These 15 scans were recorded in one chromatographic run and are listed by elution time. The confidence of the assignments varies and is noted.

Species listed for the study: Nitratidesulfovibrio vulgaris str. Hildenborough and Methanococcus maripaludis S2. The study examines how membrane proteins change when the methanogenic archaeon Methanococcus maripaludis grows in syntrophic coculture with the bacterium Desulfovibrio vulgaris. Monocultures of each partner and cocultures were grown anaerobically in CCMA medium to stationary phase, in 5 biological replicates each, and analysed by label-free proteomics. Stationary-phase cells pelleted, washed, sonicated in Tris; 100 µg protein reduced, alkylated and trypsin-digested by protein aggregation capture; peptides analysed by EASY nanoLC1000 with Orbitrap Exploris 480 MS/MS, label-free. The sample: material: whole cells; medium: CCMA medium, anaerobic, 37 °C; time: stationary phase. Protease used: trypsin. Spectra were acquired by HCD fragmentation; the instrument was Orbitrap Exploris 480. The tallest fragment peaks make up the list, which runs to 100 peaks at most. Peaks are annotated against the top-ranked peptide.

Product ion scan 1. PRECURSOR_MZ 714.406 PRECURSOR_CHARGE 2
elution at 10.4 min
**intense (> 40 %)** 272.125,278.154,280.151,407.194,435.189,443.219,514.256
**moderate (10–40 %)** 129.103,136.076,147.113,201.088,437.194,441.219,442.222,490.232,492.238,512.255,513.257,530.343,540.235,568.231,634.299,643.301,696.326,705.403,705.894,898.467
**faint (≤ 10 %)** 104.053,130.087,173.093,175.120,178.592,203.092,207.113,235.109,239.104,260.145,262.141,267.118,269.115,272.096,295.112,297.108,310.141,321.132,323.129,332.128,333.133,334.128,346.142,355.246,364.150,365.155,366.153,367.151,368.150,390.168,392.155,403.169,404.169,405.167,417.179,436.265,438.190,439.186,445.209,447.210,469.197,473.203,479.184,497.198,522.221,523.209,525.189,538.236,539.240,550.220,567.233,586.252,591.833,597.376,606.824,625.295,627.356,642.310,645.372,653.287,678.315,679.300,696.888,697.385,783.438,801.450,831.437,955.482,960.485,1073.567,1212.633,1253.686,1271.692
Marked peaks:
175.12: y1
530.34: y5
645.37: y6
831.44: y8
960.49: y9
1073.57: y10
355.25: b3
597.38: b5
783.44: b7
898.47: b8
955.48: b9
591.83: b11 2+
1253.69: b12
627.36: b12 2+
1212.63: y11-NH3
606.82: y11-NH3 2+
441.22: b8-NH3 2+
705.40: precursor-H2O 2+
705.89: precursor-NH3 2+
Sequence: VVRLEGEN[Deamidated]GKVAR
Estimated confidence: 0.85
Lower-ranked matches: anything else 0.15
Modified residues: deamidation on N8
Formula: C60H106N20O20
Residues whose order the peaks leave open: V1-R3, G6-E7, K10-V11

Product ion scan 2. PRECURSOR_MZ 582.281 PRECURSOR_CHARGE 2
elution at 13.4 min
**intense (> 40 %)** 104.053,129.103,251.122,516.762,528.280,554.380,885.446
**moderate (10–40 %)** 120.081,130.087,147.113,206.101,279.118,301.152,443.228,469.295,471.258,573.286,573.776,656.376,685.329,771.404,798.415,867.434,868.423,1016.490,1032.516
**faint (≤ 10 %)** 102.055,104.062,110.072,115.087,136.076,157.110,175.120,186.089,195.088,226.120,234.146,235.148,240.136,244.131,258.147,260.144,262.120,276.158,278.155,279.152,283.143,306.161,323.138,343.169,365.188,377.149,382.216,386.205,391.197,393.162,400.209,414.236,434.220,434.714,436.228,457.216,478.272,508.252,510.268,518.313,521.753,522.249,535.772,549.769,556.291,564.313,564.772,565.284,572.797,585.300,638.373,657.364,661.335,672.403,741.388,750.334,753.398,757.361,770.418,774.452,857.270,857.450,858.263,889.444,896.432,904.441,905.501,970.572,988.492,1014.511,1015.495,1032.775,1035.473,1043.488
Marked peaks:
147.11: y1
301.15: y3
414.24: y4
471.26: y5
528.28: y6
656.38: y7
771.40: y8
386.21: y8 2+
885.45: y9
443.23: y9 2+
1032.52: y10
516.76: y10 2+
279.12: b2
393.16: b3
750.33: b7
129.10: y1-H2O
130.09: y1-NH3
283.14: y3-H2O
753.40: y8-H2O
867.43: y9-H2O
868.42: y9-NH3
434.22: y9-H2O 2+
434.71: y9-NH3 2+
1014.51: y10-H2O
1015.50: y10-NH3
508.25: y10-NH3 2+
251.12: a2
244.13: DK internal
262.12: FN internal
377.15: FND internal
104.05: immonium M
120.08: immonium F
Sequence: MFNDKGGIN[Ammonia-loss]GK
Estimated confidence: 0.70
Lower-ranked matches: anything else 0.30

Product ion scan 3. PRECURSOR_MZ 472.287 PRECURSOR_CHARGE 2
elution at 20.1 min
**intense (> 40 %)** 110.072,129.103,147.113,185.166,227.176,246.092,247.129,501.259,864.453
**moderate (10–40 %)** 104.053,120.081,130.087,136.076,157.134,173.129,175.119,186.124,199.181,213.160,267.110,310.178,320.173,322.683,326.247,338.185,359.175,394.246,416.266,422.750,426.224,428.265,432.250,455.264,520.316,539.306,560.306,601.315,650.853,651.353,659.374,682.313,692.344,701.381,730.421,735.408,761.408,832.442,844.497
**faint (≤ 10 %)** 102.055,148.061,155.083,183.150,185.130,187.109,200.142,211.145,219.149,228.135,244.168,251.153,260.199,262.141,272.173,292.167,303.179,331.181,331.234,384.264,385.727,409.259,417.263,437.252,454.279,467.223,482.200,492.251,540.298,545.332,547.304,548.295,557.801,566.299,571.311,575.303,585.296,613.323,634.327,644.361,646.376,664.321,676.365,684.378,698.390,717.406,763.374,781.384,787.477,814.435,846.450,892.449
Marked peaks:
147.11: y1
260.20: y2
331.23: y3
560.31: y5
659.37: y6
787.48: y7
844.50: y8
422.75: y8 2+
384.26: b4
613.32: b6
684.38: b7
130.09: y1-NH3
385.73: y7-NH3 2+
129.10: a2
Sequence: VGKVNDALK
Estimated confidence: 0.99
Modified residues: none
Formula: C41H74N12O13
Residues whose order the peaks leave open: N5-D6

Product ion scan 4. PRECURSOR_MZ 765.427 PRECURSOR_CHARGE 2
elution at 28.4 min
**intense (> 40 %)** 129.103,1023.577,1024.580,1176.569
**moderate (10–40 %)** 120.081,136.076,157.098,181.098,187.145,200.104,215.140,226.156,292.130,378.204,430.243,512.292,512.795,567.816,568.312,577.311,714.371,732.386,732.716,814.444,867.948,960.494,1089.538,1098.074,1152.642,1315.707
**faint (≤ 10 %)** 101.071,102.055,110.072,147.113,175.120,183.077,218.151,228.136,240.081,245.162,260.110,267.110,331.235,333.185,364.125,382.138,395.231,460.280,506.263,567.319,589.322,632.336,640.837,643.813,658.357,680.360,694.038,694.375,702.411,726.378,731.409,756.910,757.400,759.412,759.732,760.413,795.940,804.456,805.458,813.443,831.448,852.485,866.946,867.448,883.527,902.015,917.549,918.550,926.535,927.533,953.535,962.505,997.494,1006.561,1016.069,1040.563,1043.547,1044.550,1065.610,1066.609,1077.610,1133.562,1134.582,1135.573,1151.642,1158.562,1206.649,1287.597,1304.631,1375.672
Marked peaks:
175.12: y1
430.24: y4
577.31: y5
714.37: y6
813.44: y7
1023.58: y9
512.29: y9 2+
1151.64: y10
215.14: b2
378.20: b3
506.26: b4
567.32: y10-H2O 2+
640.84: b11-NH3 2+
187.15: a2
101.07: immonium Q
110.07: immonium H
120.08: immonium F
136.08: immonium Y
512.80: y9 2+ iso1
567.82: y10-H2O 2+ iso1
814.44: y7 iso1
1024.58: y9 iso1
1152.64: y10 iso1
Sequence: TLYQPIVHFPTGR as its M+1 isotope
Estimated confidence: 0.99
Modified residues: none
Formula: C72H109N19O18
Residues whose order the peaks leave open: T1-L2, P5-I6, P10-G12

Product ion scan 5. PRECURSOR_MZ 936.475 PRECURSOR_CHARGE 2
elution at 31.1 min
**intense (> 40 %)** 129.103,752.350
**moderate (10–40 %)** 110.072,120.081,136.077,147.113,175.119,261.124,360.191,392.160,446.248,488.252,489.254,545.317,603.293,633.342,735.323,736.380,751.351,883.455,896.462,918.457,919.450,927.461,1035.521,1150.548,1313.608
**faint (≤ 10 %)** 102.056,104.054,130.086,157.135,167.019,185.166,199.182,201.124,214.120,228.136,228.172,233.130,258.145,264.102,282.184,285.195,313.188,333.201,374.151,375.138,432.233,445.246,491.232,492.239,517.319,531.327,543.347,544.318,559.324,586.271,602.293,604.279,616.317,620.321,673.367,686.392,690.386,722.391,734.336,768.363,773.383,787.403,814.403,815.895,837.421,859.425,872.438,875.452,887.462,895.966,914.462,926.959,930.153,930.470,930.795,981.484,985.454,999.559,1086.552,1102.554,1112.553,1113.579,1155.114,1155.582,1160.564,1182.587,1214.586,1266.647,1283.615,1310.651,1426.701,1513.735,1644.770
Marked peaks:
175.12: y1
620.32: y5
1035.52: y9
1150.55: y10
1313.61: y11
1426.70: y12
1513.74: y13
1644.77: y14
872.44: y15 2+
228.17: b2
446.25: b4
559.32: b5
722.39: b6
837.42: b7
603.29: y5-NH3
927.46: precursor-H2O 2+
104.05: immonium M
136.08: immonium Y
Sequence: KVMSIYN[Deamidated]GNMIVNMTR
Estimated confidence: 0.98
Modified residues: deamidation on N7
Formula: C79H134N22O24S3
Residues whose order the peaks leave open: G8-I11, V12-T15

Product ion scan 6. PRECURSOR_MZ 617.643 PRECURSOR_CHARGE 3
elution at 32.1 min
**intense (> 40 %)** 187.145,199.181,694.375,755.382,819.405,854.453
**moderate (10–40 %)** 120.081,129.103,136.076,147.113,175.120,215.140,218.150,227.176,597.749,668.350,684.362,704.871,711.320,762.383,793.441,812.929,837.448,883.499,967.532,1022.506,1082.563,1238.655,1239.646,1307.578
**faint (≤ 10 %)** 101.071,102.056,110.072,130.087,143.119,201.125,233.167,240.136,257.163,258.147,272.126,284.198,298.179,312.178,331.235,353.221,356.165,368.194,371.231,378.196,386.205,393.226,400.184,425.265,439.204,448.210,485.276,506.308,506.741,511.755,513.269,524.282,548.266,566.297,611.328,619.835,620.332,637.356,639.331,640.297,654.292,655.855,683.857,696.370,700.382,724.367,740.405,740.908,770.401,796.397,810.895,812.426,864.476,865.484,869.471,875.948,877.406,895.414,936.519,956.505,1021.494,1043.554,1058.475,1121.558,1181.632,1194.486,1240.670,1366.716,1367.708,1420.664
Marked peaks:
175.12: y1
393.23: y3
506.31: y4
637.36: y5
694.38: y6
793.44: y7
956.51: y8
1043.55: y9
548.27: b5
711.32: b6
356.17: b6 2+
895.41: b8
448.21: b8 2+
1058.48: b9
620.33: y5-NH3
513.27: y9-H2O 2+
877.41: b8-H2O
439.20: b8-H2O 2+
101.07: immonium Q
110.07: immonium H
120.08: immonium F
136.08: immonium Y
Sequence: PANHQYPSYVGMLAFR
Estimated confidence: 0.99
Modified residues: none
Formula: C85H123N23O22S
Residues whose order the peaks leave open: P1-Q5, A14-F15

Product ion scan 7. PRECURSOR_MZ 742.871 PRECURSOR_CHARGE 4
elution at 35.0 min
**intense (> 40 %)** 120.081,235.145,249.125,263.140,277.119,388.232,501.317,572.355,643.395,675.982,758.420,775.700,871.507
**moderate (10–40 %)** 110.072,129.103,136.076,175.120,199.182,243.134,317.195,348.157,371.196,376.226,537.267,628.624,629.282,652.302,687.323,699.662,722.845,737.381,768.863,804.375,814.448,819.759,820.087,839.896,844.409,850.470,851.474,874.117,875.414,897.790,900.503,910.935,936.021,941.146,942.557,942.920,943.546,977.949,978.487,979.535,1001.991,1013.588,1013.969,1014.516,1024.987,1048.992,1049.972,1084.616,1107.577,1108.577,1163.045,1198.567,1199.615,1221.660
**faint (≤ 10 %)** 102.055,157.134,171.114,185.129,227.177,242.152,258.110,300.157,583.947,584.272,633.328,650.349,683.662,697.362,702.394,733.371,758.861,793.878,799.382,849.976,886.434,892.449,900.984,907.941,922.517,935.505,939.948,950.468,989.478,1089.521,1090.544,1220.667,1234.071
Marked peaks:
175.12: y1
317.20: y3
388.23: y4
501.32: y5
572.36: y6
643.40: y7
758.42: y8
871.51: y9
1013.59: y11
1084.62: y12
697.36: y15 2+
1107.58: y22 2+
819.76: y24 3+
874.12: y25 3+
897.79: y26 3+
277.12: b2
348.16: b3
1089.52: b9
628.62: b16 3+
977.95: b17 2+
652.30: b17 3+
675.98: b18 3+
1048.99: b19 2+
699.66: b19 3+
1163.05: b21 2+
775.70: b21 3+
1198.57: b22 2+
799.38: b22 3+
1234.07: b23 2+
371.20: y8-NH3 2+
249.13: a2
157.13: AL-CO internal
185.13: AL internal
258.11: DAA internal
300.16: ALD internal
102.06: immonium E
110.07: immonium H
120.08: immonium F
136.08: immonium Y
820.09: y24 3+ iso1
Sequence: FEAYGWHVVRDVDGHDAAALDAALAAAR as its M+1 isotope
Estimated confidence: 0.99
Modified residues: none
Formula: C132H195N39O40
Residues whose order the peaks leave open: F1-E2, G5-W6, H7-V9, R10-D13, G14-D16

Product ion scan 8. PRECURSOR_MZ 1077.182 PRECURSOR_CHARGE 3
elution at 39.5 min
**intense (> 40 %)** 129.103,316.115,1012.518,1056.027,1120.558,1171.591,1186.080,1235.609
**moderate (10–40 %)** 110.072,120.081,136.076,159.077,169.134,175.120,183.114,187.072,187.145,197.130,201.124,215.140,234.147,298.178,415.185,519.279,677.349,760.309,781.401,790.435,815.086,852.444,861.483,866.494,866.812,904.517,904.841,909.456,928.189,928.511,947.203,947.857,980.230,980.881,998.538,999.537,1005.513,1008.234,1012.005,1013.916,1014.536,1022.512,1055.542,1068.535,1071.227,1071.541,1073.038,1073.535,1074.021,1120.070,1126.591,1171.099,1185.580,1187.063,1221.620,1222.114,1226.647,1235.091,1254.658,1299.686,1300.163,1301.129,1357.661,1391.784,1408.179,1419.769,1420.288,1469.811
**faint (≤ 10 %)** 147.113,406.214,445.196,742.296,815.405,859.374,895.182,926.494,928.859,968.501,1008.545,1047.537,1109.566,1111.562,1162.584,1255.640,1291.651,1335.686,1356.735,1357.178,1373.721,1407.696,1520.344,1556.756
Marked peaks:
147.11: y1
406.21: y3
926.49: y7
1055.54: y8
1126.59: y9
1255.64: y10
1556.76: y12
1012.52: y17 2+
1056.03: y18 2+
1120.56: y19 2+
1186.08: y20 2+
1235.61: y21 2+
1357.66: y23 2+
1408.18: y24 2+
187.07: b2
316.12: b3
415.19: b4
760.31: b7
859.37: b8
129.10: y1-H2O
909.46: y7-NH3
519.28: y8-H2O 2+
1109.57: y9-NH3
1111.56: y19-H2O 2+
742.30: b7-H2O
159.08: a2
445.20: EVTD internal
110.07: immonium H
Sequence: GEEVTDEVMESPASIVWDQ[Deamidated]AENRLHMQK
Estimated confidence: 0.90
Modified residues: deamidation on Q19
Formula: C136H213N37O50S2
Residues whose order the peaks leave open: G1-E2, D6-E7, P12-V16, W17-D18, N22-H25, M26-Q27

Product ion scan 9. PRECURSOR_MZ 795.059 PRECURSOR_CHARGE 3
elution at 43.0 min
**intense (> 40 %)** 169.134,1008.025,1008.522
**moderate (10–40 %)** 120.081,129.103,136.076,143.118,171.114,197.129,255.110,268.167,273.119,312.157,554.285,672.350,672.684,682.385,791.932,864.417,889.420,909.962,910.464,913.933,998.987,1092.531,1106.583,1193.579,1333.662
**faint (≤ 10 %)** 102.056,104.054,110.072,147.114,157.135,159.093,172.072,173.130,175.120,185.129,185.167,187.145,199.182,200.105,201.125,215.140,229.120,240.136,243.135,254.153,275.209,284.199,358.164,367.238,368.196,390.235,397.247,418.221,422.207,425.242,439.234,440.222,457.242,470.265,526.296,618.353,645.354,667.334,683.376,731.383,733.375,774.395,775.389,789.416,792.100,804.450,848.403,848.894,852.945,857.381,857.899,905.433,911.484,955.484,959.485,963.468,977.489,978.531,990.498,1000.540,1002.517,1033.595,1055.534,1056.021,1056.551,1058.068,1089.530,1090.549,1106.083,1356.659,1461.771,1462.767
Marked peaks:
147.11: y1
275.21: y2
390.24: y3
618.35: y5
733.38: y6
864.42: y7
977.49: y8
1092.53: y9
1193.58: y10
857.38: y14 2+
913.93: y15 2+
963.47: y16 2+
998.99: y17 2+
1055.53: y18 2+
172.07: b2
273.12: b3
457.24: b5
129.10: y1-H2O
959.49: y8-H2O
255.11: b3-H2O
368.20: b4-H2O
439.23: b5-H2O
440.22: b5-NH3
1008.52: b10-H2O
284.20: LAV internal
102.06: immonium E
104.05: immonium M
136.08: immonium Y
Sequence: NGTLAVLENNYTDIMDDIDKK as its M+1 isotope
Estimated confidence: 0.99
Modified residues: none
Formula: C101H164N26O38S
Residues whose order the peaks leave open: N1-G2, E8-Y11, D17-I18

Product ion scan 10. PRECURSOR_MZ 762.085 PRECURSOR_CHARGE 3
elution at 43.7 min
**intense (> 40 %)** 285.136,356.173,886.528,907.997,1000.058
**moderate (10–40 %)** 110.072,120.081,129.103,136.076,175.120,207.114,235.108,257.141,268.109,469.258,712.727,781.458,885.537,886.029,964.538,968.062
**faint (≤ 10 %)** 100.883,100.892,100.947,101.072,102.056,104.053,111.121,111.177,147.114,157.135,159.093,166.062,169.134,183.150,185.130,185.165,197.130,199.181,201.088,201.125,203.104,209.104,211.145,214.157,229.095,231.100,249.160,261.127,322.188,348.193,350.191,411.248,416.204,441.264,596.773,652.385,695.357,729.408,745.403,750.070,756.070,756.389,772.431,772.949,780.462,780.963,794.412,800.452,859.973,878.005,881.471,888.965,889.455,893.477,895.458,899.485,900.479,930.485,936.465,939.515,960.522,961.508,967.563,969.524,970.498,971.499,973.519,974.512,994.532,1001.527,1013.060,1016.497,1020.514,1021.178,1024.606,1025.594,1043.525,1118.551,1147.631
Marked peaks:
175.12: y1
652.39: y11 2+
908.00: y16 2+
964.54: y17 2+
1000.06: y18 2+
712.73: y19 3+
285.14: b2
356.17: b3
469.26: b4
899.49: y16-NH3 2+
257.14: a2
441.26: a4
756.07: precursor-NH3 3+
157.14: AL-CO internal
169.13: PV-CO internal
183.15: LP-CO internal
185.13: AL internal
197.13: PV internal
201.09: EA internal
207.11: AY-CO internal
209.10: HA internal
211.15: LP internal
235.11: AY internal
322.19: HAL internal
348.19: LAY internal
101.07: immonium Q
102.06: immonium E
110.07: immonium H
120.08: immonium F
136.08: immonium Y
Sequence: FHALPVEADRALAYAQELLR as its M+1 isotope
Estimated confidence: 0.90
Modified residues: none
Formula: C104H163N29O29
Residues whose order the peaks leave open: P5-D9, R10-L19

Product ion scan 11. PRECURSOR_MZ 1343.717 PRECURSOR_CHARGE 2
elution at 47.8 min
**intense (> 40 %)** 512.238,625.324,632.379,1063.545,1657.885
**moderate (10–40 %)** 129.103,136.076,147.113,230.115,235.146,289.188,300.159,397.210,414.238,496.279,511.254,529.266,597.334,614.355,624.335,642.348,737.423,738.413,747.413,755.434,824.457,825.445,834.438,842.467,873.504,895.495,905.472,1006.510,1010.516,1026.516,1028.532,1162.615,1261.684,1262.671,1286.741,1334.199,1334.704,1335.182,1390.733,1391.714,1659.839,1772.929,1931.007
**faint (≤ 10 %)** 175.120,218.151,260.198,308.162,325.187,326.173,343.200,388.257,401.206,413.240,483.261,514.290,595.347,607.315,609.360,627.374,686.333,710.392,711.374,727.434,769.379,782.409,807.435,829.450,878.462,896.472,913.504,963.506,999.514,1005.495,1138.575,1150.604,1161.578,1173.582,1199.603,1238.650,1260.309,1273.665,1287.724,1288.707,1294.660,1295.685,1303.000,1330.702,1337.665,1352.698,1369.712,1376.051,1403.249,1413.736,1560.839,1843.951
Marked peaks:
147.11: y1
218.15: y2
289.19: y3
388.26: y4
632.38: y6
747.41: y7
834.44: y8
905.47: y9
1063.55: y11
1162.62: y12
1261.68: y13
1390.73: y14
1560.84: y16
1657.89: y17
829.45: y17 2+
1772.93: y18
1843.95: y19
1931.01: y20
230.12: b2
343.20: b3
414.24: b4
529.27: b5
642.35: b6
755.43: b7
842.47: b8
913.50: b9
1028.53: b10
1295.69: b13
129.10: y1-H2O
325.19: b3-H2O
326.17: b3-NH3
397.21: b4-NH3
511.25: b5-H2O
512.24: b5-NH3
624.34: b6-H2O
625.32: b6-NH3
737.42: b7-H2O
738.41: b7-NH3
824.46: b8-H2O
825.45: b8-NH3
895.50: b9-H2O
896.47: b9-NH3
1010.52: b10-H2O
614.36: a6
1334.20: precursor-H2O 2+
1334.70: precursor-NH3 2+
300.16: LAD internal
401.21: TLAD internal
413.24: LADL internal
496.28: PGIEV internal
595.35: PGIEVV internal
Sequence: QTLADLLSADPGIEVVGTASDPFVAAK as its M+1 isotope
Estimated confidence: 0.99
Modified residues: none
Formula: C119H193N29O41
Residues whose order the peaks leave open: Q1-T2, G12-I13, G17-T18, P22-F23

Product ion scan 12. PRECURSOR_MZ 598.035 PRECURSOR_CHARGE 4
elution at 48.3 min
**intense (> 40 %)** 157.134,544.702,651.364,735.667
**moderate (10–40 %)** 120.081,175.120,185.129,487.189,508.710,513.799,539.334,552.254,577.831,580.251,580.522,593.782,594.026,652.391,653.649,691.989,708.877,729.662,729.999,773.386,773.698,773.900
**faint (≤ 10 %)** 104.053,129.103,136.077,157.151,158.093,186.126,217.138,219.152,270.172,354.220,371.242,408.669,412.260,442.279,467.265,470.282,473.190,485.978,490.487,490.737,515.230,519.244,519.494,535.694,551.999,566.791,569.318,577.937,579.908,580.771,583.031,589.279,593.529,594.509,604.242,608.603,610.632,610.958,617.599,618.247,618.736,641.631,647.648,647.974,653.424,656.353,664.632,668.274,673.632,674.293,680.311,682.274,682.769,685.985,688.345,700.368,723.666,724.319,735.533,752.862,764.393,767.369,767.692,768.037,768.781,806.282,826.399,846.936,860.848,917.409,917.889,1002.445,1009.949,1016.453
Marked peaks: no ion series assigned
Sequence: unidentified

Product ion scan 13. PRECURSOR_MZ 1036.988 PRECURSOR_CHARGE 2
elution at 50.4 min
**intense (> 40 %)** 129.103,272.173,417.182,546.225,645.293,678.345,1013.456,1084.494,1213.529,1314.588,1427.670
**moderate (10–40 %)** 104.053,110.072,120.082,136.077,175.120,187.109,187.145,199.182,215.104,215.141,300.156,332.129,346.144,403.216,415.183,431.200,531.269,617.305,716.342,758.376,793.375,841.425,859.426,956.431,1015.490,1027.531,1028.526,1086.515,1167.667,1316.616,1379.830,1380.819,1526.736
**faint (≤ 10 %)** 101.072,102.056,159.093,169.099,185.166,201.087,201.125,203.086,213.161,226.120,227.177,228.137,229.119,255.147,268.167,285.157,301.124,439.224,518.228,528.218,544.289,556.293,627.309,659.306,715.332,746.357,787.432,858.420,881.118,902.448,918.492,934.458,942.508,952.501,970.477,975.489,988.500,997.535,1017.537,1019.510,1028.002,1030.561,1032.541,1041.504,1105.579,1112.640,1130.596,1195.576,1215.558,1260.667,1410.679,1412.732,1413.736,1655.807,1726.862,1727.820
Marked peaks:
175.12: y1
272.17: y2
403.22: y3
531.27: y4
678.35: y5
793.38: y6
956.43: y7
1013.46: y8
1084.49: y9
1213.53: y10
1314.59: y11
1427.67: y12
1526.74: y13
215.10: b2
346.14: b3
417.18: b4
546.23: b5
645.29: b6
758.38: b7
859.43: b8
255.15: y2-NH3
528.22: b5-H2O
841.43: b8-H2O
1041.50: b10-H2O
187.11: a2
518.23: a5
185.17: VL-CO internal
187.15: LT-CO internal
201.09: AE internal
201.13: EV-CO internal
203.09: MA internal
213.16: VL internal
215.14: LT internal
229.12: EV internal
300.16: AEV internal
332.13: MAE internal
431.20: VMAE internal
101.07: immonium Q
102.06: immonium E
104.05: immonium M
120.08: immonium F
136.08: immonium Y
Sequence: DVMAEVLTEAGYDFQMPR as its M+1 isotope
Estimated confidence: 0.99
Modified residues: none
Formula: C90H138N22O30S2
Residues whose order the peaks leave open: D1-V2

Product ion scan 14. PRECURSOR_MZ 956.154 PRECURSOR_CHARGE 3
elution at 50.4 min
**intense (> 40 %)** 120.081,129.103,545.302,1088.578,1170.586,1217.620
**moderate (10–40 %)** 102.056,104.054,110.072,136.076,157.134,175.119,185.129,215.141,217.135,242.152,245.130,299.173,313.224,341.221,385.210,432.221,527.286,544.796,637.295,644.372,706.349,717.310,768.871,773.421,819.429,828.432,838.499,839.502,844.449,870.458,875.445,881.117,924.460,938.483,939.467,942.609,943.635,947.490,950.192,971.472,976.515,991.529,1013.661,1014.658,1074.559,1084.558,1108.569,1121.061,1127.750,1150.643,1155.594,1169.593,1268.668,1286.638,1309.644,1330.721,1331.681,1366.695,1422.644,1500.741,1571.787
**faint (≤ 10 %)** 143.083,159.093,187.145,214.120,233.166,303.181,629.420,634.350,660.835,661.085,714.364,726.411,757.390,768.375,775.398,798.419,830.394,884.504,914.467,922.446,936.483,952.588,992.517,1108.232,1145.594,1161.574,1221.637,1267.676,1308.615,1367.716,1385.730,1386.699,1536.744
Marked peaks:
175.12: y1
303.18: y2
432.22: y3
545.30: y4
644.37: y5
773.42: y6
844.45: y7
991.53: y8
1088.58: y9
544.80: y9 2+
1217.62: y10
1330.72: y11
706.35: b7
819.43: b8
1308.62: b13
1422.64: b14
527.29: y4-H2O
971.47: y17-H2O 2+
1121.06: y20-H2O 2+
341.22: NLI internal
102.06: immonium E
120.08: immonium F
136.08: immonium Y
Sequence: LGDGTYVLSGSEENLIEPFAEVIEQR as its M+1 isotope
Estimated confidence: 0.98
Modified residues: none
Formula: C126H197N31O45
Residues whose order the peaks leave open: L1-V7, S9-E13

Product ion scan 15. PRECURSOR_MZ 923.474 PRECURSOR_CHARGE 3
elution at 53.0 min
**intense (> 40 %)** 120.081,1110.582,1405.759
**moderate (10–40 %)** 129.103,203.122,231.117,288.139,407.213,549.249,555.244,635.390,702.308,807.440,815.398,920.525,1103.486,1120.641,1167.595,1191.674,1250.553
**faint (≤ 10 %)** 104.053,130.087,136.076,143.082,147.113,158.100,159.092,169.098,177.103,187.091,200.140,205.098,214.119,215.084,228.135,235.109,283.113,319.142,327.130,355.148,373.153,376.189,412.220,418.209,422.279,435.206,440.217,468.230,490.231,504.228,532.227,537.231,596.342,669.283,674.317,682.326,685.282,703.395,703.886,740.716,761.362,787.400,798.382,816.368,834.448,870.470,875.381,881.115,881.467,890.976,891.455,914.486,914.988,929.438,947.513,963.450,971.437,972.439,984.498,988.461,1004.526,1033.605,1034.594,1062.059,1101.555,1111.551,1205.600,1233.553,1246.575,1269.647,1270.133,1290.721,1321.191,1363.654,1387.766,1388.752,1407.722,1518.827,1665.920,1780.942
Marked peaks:
147.11: y1
422.28: y3
635.39: y5
1780.94: y16
890.98: y16 2+
947.51: y17 2+
1004.53: y18 2+
1062.06: y19 2+
1110.58: y20 2+
1167.60: y21 2+
1269.65: y23 2+
231.12: b2
288.14: b3
435.21: b4
549.25: b5
875.38: b8
988.46: b9
129.10: y1-H2O
130.09: y1-NH3
532.23: b5-NH3
971.44: b9-NH3
203.12: a2
407.21: a4
319.14: GFN internal
327.13: NPD internal
418.21: VGFN internal
440.22: PDNI internal
104.05: immonium M
120.08: immonium F
972.44: b9-NH3 iso1
Sequence: MVGFNPDNITFVPVASLHGDNVFKK, carrying a sodium ion in place of a proton (+21.982 Da) at an undetermined site
Estimated confidence: 0.40
Lower-ranked matches: anything else 0.60